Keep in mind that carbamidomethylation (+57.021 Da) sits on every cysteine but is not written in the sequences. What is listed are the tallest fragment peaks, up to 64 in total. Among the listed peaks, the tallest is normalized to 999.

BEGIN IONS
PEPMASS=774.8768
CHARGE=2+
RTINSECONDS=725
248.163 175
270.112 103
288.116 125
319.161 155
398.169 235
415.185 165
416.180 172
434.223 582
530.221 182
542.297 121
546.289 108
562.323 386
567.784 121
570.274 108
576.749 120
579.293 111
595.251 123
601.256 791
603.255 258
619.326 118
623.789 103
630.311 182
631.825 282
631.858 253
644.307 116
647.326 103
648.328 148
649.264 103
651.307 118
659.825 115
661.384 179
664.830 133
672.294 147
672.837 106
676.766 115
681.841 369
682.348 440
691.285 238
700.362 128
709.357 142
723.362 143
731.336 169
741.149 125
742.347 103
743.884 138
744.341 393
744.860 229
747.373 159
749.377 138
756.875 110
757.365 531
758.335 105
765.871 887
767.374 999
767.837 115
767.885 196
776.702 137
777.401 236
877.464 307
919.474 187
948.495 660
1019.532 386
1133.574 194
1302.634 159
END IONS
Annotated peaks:
- 248.163: y2 +TK
- 434.223: y4 +DA
- 562.323: y5 +K
- 661.384: y6 +V
- 877.464: y8 +TD
- 948.495: y9 +A
- 1019.532: y10 +A
- 1133.574: y11 +N
- 681.841: y13 2+ +TQ
- 288.116: b3 +DAT
- 416.180: b4 +Q
- 530.221: b5 +N
- 601.256: b6 +A
- 672.294: b7 +A
- 651.307: b13 2+
- 672.837: y13-H2O 2+
- 270.112: b3-H2O
- 398.169: b4-H2O
- 765.871: parent-H2O 2+
- 682.348: y13 2+ M+1
Proposed peptides:
#1 DATQNAATDVKDATK 99%
Modifications: none
Precursor error: -2.4 ppm
Backbone bonds with an ion: 10 of 14
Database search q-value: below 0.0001

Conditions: Source organism: Flavobacterium sp. F52. Experimental condition: strain: DSM2064 (UW101); material: whole cells; medium: minimal A medium with xyloglucan. Proteolysis: trypsin. Spectra from Orbitrap Fusion.